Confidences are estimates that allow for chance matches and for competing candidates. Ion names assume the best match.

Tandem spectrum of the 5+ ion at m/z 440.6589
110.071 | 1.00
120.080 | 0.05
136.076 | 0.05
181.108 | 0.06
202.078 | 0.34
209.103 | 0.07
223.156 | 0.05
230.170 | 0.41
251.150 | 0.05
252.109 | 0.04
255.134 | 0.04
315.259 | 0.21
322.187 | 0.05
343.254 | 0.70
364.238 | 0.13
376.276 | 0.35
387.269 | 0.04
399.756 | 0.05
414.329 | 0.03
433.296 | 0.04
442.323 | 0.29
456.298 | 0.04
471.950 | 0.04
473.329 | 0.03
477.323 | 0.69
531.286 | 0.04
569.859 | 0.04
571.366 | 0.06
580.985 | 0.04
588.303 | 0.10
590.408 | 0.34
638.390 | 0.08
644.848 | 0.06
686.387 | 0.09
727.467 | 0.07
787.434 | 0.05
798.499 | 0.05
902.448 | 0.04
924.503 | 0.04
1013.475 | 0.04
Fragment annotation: 110.071 is imm H | 181.108 is AH-CO internal | 209.103 is AH internal | 223.156 is HI-CO internal | 230.170 is whole tag | 251.150 is HI internal | 252.109 is HN internal | 315.259 is a1 | 322.187 is LAH internal | 343.254 is b1 | 364.238 is y4²⁺ | 376.276 is y1 | 399.756 is y5²⁺ | 414.329 is a2 | 442.323 is b2 | 456.298 is y6²⁺ | 477.323 is y2 | 531.286 is b7²⁺ | 569.859 is y8²⁺ | 571.366 is b3 | 588.303 is b8²⁺ | 590.408 is y3 | 638.390 is y9²⁺ | 644.848 is b9²⁺ | 686.387 is b4 | 727.467 is y4 | 787.434 is b5 | 798.499 is y5 | 924.503 is b6
Possible peptides:
#1 [TMT6plex]-LVEDTHHNLLAHITK[TMT6plex] | 99%
Elemental formula: C93[13C]8H165N25[15N]2O27
Matched intensity: 87%
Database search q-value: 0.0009
Measured neutral mass: 2198.258 Da

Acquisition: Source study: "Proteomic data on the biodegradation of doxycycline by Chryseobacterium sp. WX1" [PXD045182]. Organism(s): Chryseobacterium sp. P567. Sample conditions: strain: WX1; material: cells; time: 24 h; medium: doxycycline degradation medium. Protein digestion was performed with trypsin. Setup: Orbitrap Exploris 480, HCD.